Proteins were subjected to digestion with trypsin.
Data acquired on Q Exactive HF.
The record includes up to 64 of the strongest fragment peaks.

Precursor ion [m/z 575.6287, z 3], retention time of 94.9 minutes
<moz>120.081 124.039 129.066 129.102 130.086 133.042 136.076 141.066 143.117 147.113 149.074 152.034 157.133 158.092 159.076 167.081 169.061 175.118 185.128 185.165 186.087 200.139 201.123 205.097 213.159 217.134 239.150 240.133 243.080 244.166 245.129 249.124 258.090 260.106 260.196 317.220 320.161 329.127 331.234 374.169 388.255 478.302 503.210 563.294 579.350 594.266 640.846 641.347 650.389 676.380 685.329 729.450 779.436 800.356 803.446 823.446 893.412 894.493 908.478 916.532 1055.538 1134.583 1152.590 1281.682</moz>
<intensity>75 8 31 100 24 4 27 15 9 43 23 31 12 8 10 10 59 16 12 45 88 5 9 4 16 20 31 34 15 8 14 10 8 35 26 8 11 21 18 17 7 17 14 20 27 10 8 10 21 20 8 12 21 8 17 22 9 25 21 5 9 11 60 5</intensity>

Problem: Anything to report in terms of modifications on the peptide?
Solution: Modifications to report: none.

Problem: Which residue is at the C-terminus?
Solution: K = lysine.

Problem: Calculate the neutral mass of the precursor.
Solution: Multiplying (m/z − 1.00728) by 3 gives a neutral mass of 1723.864 Da.

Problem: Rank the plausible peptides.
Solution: GQMQKPFEEATFALK
Assignment confidence: secure

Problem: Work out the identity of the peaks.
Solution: 120.081 immonium F | 129.102 y_1-H2O | 130.086 y_1-NH3 | 147.113 y_1 | 158.092 a_2 | 169.061 b_2-NH3 | 186.087 b_2 | 260.196 y_2 | 320.161 int(ATF) | 331.234 y_3 | 374.169 int(PFE) | 478.302 y_4 | 503.210 int(PFEE) | 579.350 y_5 | 640.846 y_11^2+ | 641.347 y_11^2+ M+1 | 650.389 y_6 | 779.436 y_7 | 908.478 y_8 | 1055.538 y_9 | 1134.583 y_10-H2O | 1152.590 y_10

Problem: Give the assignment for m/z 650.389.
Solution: The peak at m/z 650.389 belongs to y_6, i.e. the last 6 residues (ATFALK), charge 1+.

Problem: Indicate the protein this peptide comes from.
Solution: Peptidyl-prolyl cis-trans isomerase (LOC100500451, I1MN74), residues 91 to 105 (shared; other genes: 2).

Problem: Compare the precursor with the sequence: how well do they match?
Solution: Calculation gives m/z 575.6274, hence an error of +2.3 ppm.

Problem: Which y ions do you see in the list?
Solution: y1, y2, y3, y4, y5, y6, y7, y8, y9, y10 and y11.